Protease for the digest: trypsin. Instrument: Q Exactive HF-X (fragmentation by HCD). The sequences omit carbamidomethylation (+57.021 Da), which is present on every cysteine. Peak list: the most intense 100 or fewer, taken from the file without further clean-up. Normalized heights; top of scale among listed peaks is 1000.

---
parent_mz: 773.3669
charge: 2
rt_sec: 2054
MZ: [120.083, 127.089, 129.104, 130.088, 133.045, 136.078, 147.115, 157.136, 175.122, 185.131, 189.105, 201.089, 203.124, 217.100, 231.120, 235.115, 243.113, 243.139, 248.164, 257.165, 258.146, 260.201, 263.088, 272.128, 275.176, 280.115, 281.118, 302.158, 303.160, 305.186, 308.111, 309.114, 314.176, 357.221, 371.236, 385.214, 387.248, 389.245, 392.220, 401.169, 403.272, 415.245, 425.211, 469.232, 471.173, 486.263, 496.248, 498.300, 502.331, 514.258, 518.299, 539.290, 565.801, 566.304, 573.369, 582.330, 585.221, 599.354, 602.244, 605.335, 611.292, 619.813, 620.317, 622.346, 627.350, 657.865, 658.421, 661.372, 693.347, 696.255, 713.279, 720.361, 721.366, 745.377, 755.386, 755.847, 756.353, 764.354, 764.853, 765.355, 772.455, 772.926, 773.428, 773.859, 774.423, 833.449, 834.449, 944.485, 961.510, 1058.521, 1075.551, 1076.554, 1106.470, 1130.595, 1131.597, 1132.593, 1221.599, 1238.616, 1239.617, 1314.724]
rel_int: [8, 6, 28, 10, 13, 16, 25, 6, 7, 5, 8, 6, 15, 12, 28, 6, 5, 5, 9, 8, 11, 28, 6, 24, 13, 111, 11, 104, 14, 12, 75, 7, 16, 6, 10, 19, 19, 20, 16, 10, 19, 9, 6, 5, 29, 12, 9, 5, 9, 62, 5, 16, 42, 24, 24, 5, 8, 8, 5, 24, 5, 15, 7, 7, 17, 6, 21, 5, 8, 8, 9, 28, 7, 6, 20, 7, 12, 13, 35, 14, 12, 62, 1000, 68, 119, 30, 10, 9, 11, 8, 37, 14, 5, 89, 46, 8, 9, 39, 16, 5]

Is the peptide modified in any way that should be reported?
Modifications to report: none.

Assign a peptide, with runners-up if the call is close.
CFYNQLDSDKQK (confidence 99%)

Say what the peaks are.
120.083 [immonium F], 129.104 [y1-H2O], 130.088 [y1-NH3], 133.045 [a1], 136.078 [immonium Y], 147.115 [y1], 257.165 [y2-H2O], 258.146 [y2-NH3], 275.176 [y2], 280.115 [a2], 281.118 [a2 isotope], 308.111 [b2], 309.114 [b2 isotope], 403.272 [y3], 471.173 [b3], 518.299 [y4], 585.221 [b4], 605.335 [y5], 619.813 [y10^2], 620.317 [y10^2 isotope], 693.347 [y11^2], 696.255 [b5-NH3], 713.279 [b5], 720.361 [y6], 721.366 [y6 isotope], 764.354 [parent-H2O^2], 764.853 [parent-NH3^2], 765.355 [parent-NH3^2 isotope], 833.449 [y7], 834.449 [y7 isotope], 944.485 [y8-NH3], 961.510 [y8], 1058.521 [y9-NH3], 1075.551 [y9], 1076.554 [y9 isotope], 1221.599 [y10-NH3], 1238.616 [y10], 1239.617 [y10 isotope]

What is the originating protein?
Glycosyltransferase (CKN69_00195, A0A7Z8G679, Carnobacterium divergens), residues 251 to 262.

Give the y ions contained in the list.
y1, y2, y3, y4, y5, y6, y7, y8, y9, y10 and y11.

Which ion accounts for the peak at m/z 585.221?
m/z 585.221 is due to b4, that is, the first 4 residues (CFYN), charge 1+.